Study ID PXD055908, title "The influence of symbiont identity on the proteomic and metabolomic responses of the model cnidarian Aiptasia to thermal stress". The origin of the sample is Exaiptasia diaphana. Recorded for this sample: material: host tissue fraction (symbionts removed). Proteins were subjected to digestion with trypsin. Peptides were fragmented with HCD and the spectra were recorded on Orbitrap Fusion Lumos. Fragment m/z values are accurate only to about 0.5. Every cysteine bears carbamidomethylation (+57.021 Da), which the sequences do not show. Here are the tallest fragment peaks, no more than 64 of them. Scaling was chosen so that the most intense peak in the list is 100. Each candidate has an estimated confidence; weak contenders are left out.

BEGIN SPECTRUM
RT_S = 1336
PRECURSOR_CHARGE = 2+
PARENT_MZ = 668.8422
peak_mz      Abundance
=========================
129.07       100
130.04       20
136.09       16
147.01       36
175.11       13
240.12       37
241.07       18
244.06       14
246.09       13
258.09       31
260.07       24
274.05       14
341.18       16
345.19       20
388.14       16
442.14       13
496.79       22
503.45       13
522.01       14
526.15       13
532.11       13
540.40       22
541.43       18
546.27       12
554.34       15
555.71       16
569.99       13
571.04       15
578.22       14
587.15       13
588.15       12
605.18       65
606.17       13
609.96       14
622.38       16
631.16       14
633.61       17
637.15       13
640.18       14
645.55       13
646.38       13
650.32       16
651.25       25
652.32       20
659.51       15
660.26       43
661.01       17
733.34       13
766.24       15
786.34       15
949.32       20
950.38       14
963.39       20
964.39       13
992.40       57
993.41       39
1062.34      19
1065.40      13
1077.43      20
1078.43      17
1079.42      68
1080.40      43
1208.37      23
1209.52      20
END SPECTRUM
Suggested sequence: KESPENTYQIK - 0.99
Elemental formula: C58H93N15O21 | Monoisotopic mass: 1335.6670 Da | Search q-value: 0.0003 | Protein: Protein kinase domain-containing protein (A0A913YEG5) | Neutral mass: 1335.670 Da
Annotation: 129.07 [y1-H2O], 136.09 [imm Y], 147.01 [y1], 240.12 [b2-H2O], 258.09 [b2], 260.07 [y2], 345.19 [b3], 388.14 [y3], 442.14 [b4], 496.79 [y8²⁺], 540.40 [y9²⁺], 571.04 [b5], 605.18 [y10²⁺], 652.32 [y5], 766.24 [y6], 786.34 [b7], 949.32 [b8], 950.38 [b8 M+1], 992.40 [y8], 993.41 [y8 M+1], 1077.43 [b9], 1078.43 [b9 M+1], 1079.42 [y9], 1080.40 [y9 M+1], 1208.37 [y10], 1209.52 [y10 M+1]